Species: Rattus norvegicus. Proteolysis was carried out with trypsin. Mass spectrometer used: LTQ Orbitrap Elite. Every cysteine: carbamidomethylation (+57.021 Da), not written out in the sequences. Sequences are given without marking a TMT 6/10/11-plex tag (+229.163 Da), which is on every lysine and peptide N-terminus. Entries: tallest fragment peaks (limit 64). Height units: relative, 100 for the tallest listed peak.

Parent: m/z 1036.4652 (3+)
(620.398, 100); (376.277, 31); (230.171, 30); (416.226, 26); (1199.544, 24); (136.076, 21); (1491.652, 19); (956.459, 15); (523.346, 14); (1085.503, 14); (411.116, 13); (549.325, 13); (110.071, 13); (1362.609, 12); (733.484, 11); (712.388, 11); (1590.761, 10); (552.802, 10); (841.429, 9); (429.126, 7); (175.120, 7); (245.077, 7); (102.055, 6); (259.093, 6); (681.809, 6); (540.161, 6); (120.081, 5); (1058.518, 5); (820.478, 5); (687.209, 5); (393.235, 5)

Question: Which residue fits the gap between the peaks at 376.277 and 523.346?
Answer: Difference 147.069, in line with phenylalanine (F) (residue mass 147.068).

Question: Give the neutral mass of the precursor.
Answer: Result 3106.374 Da; calc: (m/z − 1.00728) × 3.

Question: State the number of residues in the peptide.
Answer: Its length is 21 residues.

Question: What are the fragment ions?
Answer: imm. E at 102.055; imm. F at 120.081; imm. Y at 136.076; tag ion at 230.171; internal ED at 245.077; internal EE at 259.093; y(1) at 376.277; b(1) at 393.235; y(2) at 523.346; b(3) at 549.325; y(3) at 620.398; b(4) at 712.388; y(4) at 733.484; b(5) at 841.429; b(6) at 956.459; b(7) at 1085.503; b(8) at 1199.544; b(9) at 1362.609; b(10) at 1491.652

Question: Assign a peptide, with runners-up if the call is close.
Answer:
* YGVYEDENYEVES(ph)DDEEIPFK (firm, 99%)

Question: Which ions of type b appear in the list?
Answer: b1, b3, b4, b5, b6, b7, b8, b9 and b10.

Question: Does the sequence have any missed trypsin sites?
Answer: No missed sites.

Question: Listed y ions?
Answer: y1, y2, y3 and y4.

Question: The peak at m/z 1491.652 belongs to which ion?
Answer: What appears at m/z 1491.652 is b(10), namely the first 10 residues (YGVYEDENYE), charge 1+.